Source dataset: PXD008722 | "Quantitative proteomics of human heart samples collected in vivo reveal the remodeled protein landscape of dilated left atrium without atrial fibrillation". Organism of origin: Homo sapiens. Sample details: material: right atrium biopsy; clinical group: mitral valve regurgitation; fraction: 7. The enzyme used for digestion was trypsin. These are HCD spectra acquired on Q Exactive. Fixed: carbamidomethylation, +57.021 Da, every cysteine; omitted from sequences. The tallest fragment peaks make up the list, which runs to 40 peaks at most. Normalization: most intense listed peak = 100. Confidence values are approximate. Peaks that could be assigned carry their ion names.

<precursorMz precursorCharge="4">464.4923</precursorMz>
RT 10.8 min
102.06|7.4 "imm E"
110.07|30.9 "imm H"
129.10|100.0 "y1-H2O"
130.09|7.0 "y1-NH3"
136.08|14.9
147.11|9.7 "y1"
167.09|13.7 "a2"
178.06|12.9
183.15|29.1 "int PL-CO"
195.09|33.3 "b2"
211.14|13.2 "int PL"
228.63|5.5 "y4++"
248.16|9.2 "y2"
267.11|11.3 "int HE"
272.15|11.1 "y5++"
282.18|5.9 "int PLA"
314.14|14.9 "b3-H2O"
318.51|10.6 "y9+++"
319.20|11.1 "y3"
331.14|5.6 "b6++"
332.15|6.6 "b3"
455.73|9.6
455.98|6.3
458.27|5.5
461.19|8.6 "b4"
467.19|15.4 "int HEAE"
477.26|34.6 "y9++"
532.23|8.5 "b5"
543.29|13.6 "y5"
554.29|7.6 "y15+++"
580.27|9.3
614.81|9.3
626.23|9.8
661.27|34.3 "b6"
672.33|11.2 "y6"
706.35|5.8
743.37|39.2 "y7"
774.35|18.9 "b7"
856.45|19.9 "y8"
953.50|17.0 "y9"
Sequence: GHHEAEIKPLAQ[Deamidated]SHATK
Confidence: uncertain
Other candidates: GHHEAELKPLAQ[Deamidated]SHATK (uncertain)
The sequence fits with Ile and with Leu.